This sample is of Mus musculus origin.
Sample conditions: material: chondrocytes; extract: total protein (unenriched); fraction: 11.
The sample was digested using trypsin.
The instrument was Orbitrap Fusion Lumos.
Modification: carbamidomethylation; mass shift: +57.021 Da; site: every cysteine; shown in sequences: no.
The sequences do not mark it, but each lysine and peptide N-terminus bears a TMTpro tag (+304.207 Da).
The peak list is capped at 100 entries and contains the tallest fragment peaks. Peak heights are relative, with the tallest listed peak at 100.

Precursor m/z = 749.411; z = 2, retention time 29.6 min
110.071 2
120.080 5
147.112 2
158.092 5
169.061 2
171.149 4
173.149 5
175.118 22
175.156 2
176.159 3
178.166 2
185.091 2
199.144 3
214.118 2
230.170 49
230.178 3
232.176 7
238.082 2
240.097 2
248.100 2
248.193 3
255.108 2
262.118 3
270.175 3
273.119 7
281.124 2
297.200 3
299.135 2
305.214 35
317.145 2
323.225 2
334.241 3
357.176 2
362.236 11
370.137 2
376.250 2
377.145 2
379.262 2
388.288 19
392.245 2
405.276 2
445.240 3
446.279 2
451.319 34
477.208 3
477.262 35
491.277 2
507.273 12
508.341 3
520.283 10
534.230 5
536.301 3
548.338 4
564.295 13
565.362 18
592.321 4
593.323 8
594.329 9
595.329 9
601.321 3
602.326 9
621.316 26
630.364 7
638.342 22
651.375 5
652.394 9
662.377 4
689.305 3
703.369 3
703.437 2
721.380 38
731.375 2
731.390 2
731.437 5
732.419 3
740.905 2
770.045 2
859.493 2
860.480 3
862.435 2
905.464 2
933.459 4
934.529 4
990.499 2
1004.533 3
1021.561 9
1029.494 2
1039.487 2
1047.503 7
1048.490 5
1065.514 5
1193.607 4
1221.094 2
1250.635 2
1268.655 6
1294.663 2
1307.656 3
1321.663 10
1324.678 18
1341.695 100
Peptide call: GDSGQPSNK (confidence 99%)
Modified residues: only the fixed ones
Intensity explained: 34%
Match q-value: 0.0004
Protein's organism: Mus musculus
Neutral mass: 1496.807 Da
Ions assigned: 255.11 internal SGQ-H2O, 273.12 internal SGQ, 281.12 internal PSN-H2O, 299.14 internal PSN, 305.21 whole tag, 334.24 a1, 362.24 b1, 451.32 y1, 477.26 b2, 536.30 a3, 548.34 y2-NH3, 564.30 b3, 565.36 y2, 593.32 a4, 621.32 b4, 652.39 y3, 731.44 y4-H2O, 732.42 y4-NH3, 740.91 p-NH3 2+, 859.49 y5-H2O, 860.48 y5-NH3, 905.46 a7, 933.46 b7, 934.53 y6, 1004.53 y7-NH3, 1021.56 y7, 1029.49 b8-H2O, 1047.50 b8